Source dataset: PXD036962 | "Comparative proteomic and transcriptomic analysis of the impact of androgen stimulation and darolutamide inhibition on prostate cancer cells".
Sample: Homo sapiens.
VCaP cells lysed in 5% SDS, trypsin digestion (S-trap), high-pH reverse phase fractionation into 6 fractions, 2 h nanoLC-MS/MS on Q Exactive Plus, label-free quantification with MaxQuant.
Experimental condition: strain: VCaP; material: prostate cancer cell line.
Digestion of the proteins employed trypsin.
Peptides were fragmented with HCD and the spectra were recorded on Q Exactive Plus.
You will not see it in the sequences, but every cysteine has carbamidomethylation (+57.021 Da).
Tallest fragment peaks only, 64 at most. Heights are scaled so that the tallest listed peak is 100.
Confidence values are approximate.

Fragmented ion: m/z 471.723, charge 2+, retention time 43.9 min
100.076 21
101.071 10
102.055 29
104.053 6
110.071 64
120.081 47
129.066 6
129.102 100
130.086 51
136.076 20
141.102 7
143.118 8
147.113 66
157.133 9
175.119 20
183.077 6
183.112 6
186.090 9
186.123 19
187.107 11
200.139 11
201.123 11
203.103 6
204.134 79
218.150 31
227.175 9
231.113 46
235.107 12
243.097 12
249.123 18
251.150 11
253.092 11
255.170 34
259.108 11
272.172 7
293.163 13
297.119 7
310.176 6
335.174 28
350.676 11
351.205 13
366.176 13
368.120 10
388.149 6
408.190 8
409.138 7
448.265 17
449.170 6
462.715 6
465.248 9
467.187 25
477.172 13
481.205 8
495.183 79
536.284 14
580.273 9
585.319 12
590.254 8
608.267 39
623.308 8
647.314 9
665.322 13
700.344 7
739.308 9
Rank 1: (fo)-VDDHLMGK
Posterior probability: 0.90
Also possible: -
Modified residues: formylation on the N-terminus; Formula: C39H63N11O14S; Share of listed intensity explained: 61%; Measured neutral mass: 941.431 Da; Residues whose order the peaks leave open: none
Assignments:
147.113 y1
204.134 y2
335.174 y3
585.319 y5
293.163 y5^2
700.344 y6
350.676 y6^2
408.190 y7^2
243.097 b2
495.183 b4
608.267 b5
739.308 b6
129.102 y1-H2O
130.086 y1-NH3
186.123 y2-H2O
187.107 y2-NH3
477.172 b4-H2O
590.254 b5-H2O
100.076 a1
467.187 a4
580.273 a5
462.715 precursor-H2O^2
251.150 internal HL
253.092 internal DH
366.176 internal DHL
368.120 internal DDH
481.205 internal DDHL
104.053 imm(M)
110.071 imm(H)